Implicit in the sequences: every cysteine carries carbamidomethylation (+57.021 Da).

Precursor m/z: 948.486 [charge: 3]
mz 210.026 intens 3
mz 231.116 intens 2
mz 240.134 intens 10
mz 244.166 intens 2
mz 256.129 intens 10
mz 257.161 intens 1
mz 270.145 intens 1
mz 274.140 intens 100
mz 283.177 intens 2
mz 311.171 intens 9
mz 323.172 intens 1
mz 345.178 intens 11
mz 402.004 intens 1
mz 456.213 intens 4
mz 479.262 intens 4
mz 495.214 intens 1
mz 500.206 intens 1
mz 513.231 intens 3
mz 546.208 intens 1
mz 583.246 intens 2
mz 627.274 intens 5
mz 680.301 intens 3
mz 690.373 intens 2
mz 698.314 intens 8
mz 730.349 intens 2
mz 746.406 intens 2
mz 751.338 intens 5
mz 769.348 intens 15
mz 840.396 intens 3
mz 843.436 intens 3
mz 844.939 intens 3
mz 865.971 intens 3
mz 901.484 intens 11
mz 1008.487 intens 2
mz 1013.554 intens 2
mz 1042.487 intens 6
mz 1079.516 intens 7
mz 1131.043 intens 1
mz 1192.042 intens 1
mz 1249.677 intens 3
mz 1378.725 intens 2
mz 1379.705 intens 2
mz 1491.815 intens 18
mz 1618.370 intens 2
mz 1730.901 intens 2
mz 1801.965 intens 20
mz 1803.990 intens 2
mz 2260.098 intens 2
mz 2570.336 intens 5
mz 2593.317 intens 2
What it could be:
1) TDEEAKILLHVEIPAAAPATGEGGGAAPAS (90%)
Share of listed intensity explained: 75% | Bond coverage: 9 of 29 | Species: Nitrososphaera viennensis | Stretches of unproven order: T1-A5, K6-L9, H10-V11, P14-A16, P18-A26, P28-S30
Ion assignments: 274.140 is y3; 1801.965 is b17; 1491.815 is b13; 345.178 is y4; 901.484 is b17^2; 256.129 is y3-18; 240.134 is int(PAA); 311.171 is int(PAAA); 698.314 is y9-18; 1042.487 is y13; 2570.336 is b27; 479.262 is int(LHVE); 456.213 is int(PATGE); 1249.677 is b11; 865.971 is b16^2; 513.231 is int(PATGEG); 1730.901 is b16; 746.406 is b13^2; 1013.554 is b9; 1378.725 is b12; 270.145 is int(PAT); 546.208 is b5

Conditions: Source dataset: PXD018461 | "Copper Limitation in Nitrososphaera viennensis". The sample was prepared from Nitrososphaera viennensis EN76. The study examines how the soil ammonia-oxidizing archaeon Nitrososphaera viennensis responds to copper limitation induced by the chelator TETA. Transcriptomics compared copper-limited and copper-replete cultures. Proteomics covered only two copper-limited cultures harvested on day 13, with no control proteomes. Sample details: strain: EN76; material: cells; treatment: copper limitation (TETA chelator); time: 13 days; extract: TRIzol protein extract. Protease used: trypsin. The mass spectrometer was Q Exactive Plus. Fragment m/z values are singly charged equivalents where a charge could be assigned, and as recorded otherwise.